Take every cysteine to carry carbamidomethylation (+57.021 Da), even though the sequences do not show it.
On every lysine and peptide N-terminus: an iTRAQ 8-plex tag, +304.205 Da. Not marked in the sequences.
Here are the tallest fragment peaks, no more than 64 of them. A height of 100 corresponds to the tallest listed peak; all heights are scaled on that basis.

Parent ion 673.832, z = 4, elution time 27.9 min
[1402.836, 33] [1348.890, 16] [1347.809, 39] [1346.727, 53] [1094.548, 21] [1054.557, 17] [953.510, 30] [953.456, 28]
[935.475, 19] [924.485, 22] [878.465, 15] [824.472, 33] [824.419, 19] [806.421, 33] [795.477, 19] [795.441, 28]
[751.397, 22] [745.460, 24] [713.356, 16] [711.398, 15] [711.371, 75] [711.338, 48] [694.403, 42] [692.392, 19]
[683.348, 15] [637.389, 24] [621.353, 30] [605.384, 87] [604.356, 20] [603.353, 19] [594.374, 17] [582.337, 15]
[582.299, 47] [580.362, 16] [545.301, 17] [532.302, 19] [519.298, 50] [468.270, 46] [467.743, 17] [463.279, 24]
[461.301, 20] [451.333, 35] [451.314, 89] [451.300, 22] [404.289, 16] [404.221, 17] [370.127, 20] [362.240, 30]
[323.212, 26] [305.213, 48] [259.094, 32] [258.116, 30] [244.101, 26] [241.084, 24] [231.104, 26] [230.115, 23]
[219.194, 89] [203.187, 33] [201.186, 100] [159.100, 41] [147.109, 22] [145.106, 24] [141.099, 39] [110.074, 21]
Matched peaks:
451.314,y1+
637.389,y2+
795.477,y4+
468.270,b1+
711.371,b3+
1054.557,b6+
582.299,y7-H2O++
806.421,b4-H2O+
935.475,b5-H2O+
305.213,tag ion
Interpretation: YNELETQEEAQEETGWK, probable, 90%
Mods: only the fixed ones | Formula: C103[13C]14H178N28[15N]2O42 | Intensity explained: 21% | Bond coverage: 6 of 16 | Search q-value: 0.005 | Order taken from the database: N2-E3, L4-T6, Q7-E13, T14-G15

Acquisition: The sample originates from Arachis hypogaea. Proteins were cut into peptides with trypsin. Which instrument? TripleTOF 5600.